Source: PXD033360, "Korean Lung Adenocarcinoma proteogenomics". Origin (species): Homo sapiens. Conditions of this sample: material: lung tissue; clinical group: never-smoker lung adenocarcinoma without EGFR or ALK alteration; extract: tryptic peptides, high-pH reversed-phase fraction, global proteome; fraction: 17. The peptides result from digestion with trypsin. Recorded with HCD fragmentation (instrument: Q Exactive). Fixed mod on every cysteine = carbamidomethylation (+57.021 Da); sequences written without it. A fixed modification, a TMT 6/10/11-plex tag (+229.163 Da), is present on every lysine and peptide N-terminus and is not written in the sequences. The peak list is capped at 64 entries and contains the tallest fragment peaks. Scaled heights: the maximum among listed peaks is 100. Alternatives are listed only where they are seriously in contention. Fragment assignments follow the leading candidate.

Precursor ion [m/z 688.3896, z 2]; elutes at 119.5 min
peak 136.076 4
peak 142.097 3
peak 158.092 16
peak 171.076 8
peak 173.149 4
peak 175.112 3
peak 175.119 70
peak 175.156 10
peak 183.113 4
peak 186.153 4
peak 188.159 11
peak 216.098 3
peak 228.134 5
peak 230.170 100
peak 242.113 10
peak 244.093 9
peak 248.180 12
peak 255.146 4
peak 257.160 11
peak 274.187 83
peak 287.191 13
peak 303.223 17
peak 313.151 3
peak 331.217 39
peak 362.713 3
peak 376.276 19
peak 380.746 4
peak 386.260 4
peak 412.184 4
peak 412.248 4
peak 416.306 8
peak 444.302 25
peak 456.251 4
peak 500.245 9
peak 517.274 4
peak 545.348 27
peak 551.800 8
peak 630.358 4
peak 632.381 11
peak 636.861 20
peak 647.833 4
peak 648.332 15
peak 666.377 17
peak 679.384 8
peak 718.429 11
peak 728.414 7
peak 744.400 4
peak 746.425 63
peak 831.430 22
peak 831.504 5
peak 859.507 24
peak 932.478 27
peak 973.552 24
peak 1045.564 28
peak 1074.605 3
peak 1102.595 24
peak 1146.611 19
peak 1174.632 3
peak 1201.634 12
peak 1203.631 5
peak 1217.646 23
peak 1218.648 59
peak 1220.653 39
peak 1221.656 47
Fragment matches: 175.119 y1, 274.187 y2, 517.274 y4, 630.358 y5, 744.400 y6, 831.430 y7, 932.478 y8, 1045.564 y9, 331.217 b1, 444.302 b2, 545.348 b3, 632.381 b4, 746.425 b5, 859.507 b6, 973.552 b7, 1102.595 b8, 158.092 y1-NH3, 257.160 y2-NH3, 500.245 y4-NH3, 728.414 b5-H2O, 303.223 a1, 416.306 a2, 718.429 a5, 1074.605 a8, 679.384 precursor-H2O^2, 216.098 internal NE-CO, 228.134 internal NL, 244.093 internal NE, 230.170 tag ion
Top hit: TLTSNLNEVR
ID confidence: firm, 99%
Mods: only the fixed ones
Theoretical neutral mass: 1374.7670 Da
Explained intensity: 63%
Taxon: Homo sapiens
Order not shown by the fragments: none